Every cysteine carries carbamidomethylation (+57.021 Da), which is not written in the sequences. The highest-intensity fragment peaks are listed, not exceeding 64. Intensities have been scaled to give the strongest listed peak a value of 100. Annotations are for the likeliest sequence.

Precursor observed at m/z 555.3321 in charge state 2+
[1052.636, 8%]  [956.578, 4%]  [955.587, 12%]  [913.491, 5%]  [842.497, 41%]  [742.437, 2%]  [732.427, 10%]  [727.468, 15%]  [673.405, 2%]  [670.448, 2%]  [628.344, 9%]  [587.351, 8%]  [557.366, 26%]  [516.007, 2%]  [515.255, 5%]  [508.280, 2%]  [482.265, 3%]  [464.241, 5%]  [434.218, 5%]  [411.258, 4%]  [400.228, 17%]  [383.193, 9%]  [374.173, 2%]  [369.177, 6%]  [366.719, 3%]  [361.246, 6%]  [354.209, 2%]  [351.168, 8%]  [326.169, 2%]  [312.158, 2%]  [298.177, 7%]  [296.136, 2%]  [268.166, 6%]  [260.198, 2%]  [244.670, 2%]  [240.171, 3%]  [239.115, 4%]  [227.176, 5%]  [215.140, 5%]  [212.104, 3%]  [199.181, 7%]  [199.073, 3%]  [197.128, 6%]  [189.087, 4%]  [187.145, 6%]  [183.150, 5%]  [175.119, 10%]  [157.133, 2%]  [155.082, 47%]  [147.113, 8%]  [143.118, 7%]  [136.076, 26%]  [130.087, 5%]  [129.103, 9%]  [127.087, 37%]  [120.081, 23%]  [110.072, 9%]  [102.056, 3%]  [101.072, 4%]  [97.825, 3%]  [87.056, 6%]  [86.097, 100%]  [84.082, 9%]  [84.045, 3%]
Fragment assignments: y1 +K 147.113; y2 +I 260.198; y3 +T 361.246; y5 +PV 557.366; y6 +L 670.448; y7 +G 727.468; y8 +D 842.497; y9 +L 955.587; y10 +P 1052.636; b2 +GP 155.082; b3 +L 268.166; b4 +D 383.193; y1-H2O 129.103; y1-NH3 130.087; a2 127.087; a3 240.171; TI-CO internal 187.145; PV internal 197.128; TI internal 215.140; PVT internal 298.177; PLD internal 326.169; LPVT internal 411.258; imm K-NH3 84.082; imm L/I 86.097
Match: GPLDGLPVTIK (0.99)
Mods: none
Elemental formula: C51H88N12O15
Calculated monoisotopic mass: 1108.6492 Da
Error: +0.4 ppm
Bonds covered: 9 of 10
Order not shown by the fragments: P7-V8

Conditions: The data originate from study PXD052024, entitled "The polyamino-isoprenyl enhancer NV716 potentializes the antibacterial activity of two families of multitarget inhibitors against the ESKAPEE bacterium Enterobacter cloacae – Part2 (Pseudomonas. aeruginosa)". The biological source of the sample is Pseudomonas aeruginosa BWHPSA046. Conditions of this sample: strain: PAO1; material: total cell lysate; extract: streptavidin enrichment of desthiobiotin-clicked proteins. Cleaved with trypsin. Measured on Q Exactive Plus. Multiply charged fragments may be listed at their singly charged m/z, since the data were charge-deconvoluted.